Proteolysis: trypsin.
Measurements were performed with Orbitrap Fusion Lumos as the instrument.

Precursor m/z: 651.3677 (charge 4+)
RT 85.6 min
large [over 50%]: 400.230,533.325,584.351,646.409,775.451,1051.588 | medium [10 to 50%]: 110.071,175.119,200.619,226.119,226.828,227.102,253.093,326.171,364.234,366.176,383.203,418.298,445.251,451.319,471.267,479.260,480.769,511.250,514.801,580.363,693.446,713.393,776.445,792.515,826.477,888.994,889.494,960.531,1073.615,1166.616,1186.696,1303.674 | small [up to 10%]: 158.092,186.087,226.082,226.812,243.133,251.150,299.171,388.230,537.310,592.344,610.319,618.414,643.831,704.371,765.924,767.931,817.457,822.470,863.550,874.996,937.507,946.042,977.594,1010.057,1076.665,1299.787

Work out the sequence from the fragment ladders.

Charge 4+ and m/z 651.3677 put the neutral mass of the precursor at 2601.442 Da.

Reading from the C-terminal end, the y series starts at water plus a proton (19.018):
y1 175.119: +156.101 = R
y3 400.230: +225.111 = tentatively P + Q, order unknown
y4 471.267: +71.037 = A
y5 584.351: +113.084 = L/I
y6 713.393: +129.042 = E
y7 826.477: +113.084 = L/I
y9 1051.588: +225.111 = tentatively P + Q, order unknown
y10 1166.616: +115.028 = D
y11 1303.674: +137.058 = H
Difference between MH+ and the last y ion: 1298.77 = a gap that this step does not resolve

Reading the b ions from the N-terminus, with a proton (1.007) as the start:
b1 418.298: +417.291 = L/I with the terminal +304.21
b2 533.325: +115.027 = D
b3 646.409: +113.084 = L/I
b4 775.451: +129.042 = E
b5 889.494: +114.043 = N
b6 960.531: +71.037 = A
b7 1073.615: +113.084 = L/I
b8 1186.696: +113.081 = L/I
b9 1299.787: +113.091 = L/I

These singly charged ions give only part of the sequence: (tmtpro)-LDLENALLLHD[225.111 Da]LELA[225.111 Da]R. Read L as L or I.

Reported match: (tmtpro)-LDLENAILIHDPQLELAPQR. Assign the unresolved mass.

The gap of 225.111 is PQ, calculated 225.111.
The gap of 225.111 is PQ, calculated 225.111.
Total: 2601.445 Da calculated, 2601.442 Da from the precursor.

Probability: 0.99
Interpreted peaks:
| m/z | ion |
|---|---|
| 175.119 | y1+ |
| 400.230 | y3+ |
| 200.619 | y3++ |
| 471.267 | y4+ |
| 584.351 | y5+ |
| 713.393 | y6+ |
| 826.477 | y7+ |
| 1051.588 | y9+ |
| 1166.616 | y10+ |
| 1303.674 | y11+ |
| 418.298 | b1+ |
| 533.325 | b2+ |
| 646.409 | b3+ |
| 775.451 | b4+ |
| 889.494 | b5+ |
| 960.531 | b6+ |
| 1073.615 | b7+ |
| 1186.696 | b8+ |
| 1299.787 | b9+ |
| 776.445 | b11++ |
| 888.994 | b13++ |
| 1010.057 | b15++ |
| 158.092 | y1-NH3+ |
| 383.203 | y3-NH3+ |
| 937.507 | y8-NH3+ |
| 643.831 | y11-NH3++ |
| 767.931 | b11-NH3++ |
| 618.414 | a3+ |
| 186.087 | int. NA |
| 226.119 | int. PQ |
| 243.133 | int. LE |
| 251.150 | int. IH |
| 253.093 | int. HD |
| 299.171 | int. NAI |
| 364.234 | int. LIH |
| 366.176 | int. IHD |
| 479.260 | int. LIHD |
| 110.071 | H immonium |